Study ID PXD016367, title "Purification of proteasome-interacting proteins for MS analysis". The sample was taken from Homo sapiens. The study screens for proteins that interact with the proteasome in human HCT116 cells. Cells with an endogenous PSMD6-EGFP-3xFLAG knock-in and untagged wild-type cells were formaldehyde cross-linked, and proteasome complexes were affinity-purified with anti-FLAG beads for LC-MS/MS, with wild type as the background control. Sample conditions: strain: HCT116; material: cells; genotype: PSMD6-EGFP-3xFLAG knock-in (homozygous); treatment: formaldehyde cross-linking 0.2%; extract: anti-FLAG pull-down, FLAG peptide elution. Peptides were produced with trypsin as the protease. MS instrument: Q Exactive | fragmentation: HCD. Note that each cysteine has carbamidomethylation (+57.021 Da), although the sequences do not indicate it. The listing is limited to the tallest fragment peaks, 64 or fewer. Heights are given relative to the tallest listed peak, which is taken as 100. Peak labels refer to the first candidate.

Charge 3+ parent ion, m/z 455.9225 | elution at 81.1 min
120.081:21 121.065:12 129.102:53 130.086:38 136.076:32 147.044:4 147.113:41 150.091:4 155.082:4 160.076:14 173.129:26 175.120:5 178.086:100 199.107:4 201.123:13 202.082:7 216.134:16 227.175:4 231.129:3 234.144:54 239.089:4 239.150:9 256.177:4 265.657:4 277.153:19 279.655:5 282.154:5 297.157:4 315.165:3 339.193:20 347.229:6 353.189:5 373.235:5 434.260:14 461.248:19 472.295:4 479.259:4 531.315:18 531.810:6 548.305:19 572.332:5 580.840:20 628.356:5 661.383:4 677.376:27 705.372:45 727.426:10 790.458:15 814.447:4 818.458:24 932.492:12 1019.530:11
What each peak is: 147.113 is y1 +K, 234.144 is y2 +S, 347.229 is y3 +I, 434.260 is y4 +S, 548.305 is y5 +N, 661.383 is y6 +L, 531.315 is y9++ +RPF, 580.840 is y10++ +V, 461.248 is b3 +[Acetyl]-YVR, 231.129 is b3++, 279.655 is b4++ +P, 705.372 is b5 +F, 353.189 is b5++, 818.458 is b6 +L, 932.492 is b7 +N, 1019.530 is b8 +S, 129.102 is y1-H2O, 130.086 is y1-NH3, 216.134 is y2-H2O, 572.332 is y10-NH3++, 178.086 is a1, 277.153 is a2, 677.376 is a5, 790.458 is a6, 173.129 is int(SI-CO), 201.123 is int(SI), 202.082 is int(NS), 256.177 is int(VR), 297.157 is int(LNS-H2O), 315.165 is int(LNS), 120.081 is F immonium, 136.076 is Y immonium
Call: [Acetyl]-YVRPFLNSISK
Posterior probability: 90%
Modified residues: acetylation on the N-terminus
Elemental formula: C64H100N16O17
Theoretical neutral mass: 1364.7452 Da
Matched intensity: 84%
Protein: 26S proteasome non-ATPase regulatory subunit 11 (PSMD11, O00231)
Position in protein: 72-82
Species: Homo sapiens
Observed mass: 1364.746 Da
Order taken from the database: none